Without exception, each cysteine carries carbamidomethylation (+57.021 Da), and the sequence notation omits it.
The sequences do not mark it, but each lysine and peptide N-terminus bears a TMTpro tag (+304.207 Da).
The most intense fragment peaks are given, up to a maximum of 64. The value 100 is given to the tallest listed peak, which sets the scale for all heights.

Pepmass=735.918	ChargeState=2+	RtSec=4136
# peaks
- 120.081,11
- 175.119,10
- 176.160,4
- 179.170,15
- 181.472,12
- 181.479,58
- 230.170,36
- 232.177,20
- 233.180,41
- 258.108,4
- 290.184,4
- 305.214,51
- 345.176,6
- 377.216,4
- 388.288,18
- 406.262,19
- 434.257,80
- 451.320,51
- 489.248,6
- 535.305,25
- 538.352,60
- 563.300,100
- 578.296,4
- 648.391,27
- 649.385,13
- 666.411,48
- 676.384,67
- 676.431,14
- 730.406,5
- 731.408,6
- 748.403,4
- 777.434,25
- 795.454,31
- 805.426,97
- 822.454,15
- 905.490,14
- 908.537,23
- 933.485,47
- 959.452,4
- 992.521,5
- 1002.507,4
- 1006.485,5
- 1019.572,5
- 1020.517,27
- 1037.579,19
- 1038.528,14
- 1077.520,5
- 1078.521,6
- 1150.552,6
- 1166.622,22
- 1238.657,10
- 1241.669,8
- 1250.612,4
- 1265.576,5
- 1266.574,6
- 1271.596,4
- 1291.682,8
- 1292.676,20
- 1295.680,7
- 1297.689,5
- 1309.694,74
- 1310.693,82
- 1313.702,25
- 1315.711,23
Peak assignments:
mz,ion
258.108,int. EQ
305.214,intact tag
406.262,a1
434.257,b1
451.320,y1
535.305,a2
538.352,y2
563.300,b2
648.391,a3
649.385,y3-NH3
666.411,y3
676.384,b3
777.434,a4
795.454,y4
805.426,b4
905.490,a5
908.537,y5
933.485,b5
992.521,a6
1002.507,b6-H2O
1019.572,y6-H2O
1020.517,b6
1037.579,y6
Peptide: EELEQSK [very high, 99%]
Formula: C51[13C]14H109N11[15N]4O22; Backbone bonds with an ion: 6 of 6; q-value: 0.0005; Precursor neutral mass: 1469.821 Da; Residues the ladder does not order: none

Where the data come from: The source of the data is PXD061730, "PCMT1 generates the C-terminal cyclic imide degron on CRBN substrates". Species listed for the study: Homo sapiens and Mus musculus. The sample: run type: fraction series; material: hippocampus; tmt channels: wild type and Crbn knockout mice (4 each); fraction: 7. Protease: trypsin. For these measurements the instrument was Orbitrap Eclipse and fragmentation was done by HCD.